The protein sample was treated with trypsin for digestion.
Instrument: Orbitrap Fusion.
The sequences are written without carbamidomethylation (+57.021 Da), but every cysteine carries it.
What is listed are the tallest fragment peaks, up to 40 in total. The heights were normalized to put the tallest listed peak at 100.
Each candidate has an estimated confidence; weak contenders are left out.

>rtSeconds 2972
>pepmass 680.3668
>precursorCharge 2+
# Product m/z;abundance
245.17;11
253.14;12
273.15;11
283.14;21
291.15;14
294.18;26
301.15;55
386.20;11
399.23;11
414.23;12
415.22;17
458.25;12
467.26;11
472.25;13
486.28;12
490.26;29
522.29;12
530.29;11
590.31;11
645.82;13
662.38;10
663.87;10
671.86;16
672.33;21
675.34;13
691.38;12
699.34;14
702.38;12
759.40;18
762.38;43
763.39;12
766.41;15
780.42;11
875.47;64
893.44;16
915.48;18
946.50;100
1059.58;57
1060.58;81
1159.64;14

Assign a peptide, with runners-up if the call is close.
1. NSVLALSFAYKF | 99%

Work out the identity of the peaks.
{"y2": 294.18, "y5": 675.34, "y6": 762.38, "y7": 875.47, "y8": 946.50, "y9": 1059.58, "y9^2": 530.29, "b3": 301.15, "b4": 414.23, "b3-H2O": 283.14, "b5-H2O": 467.26, "a3": 273.15, "parent-NH3^2": 671.86}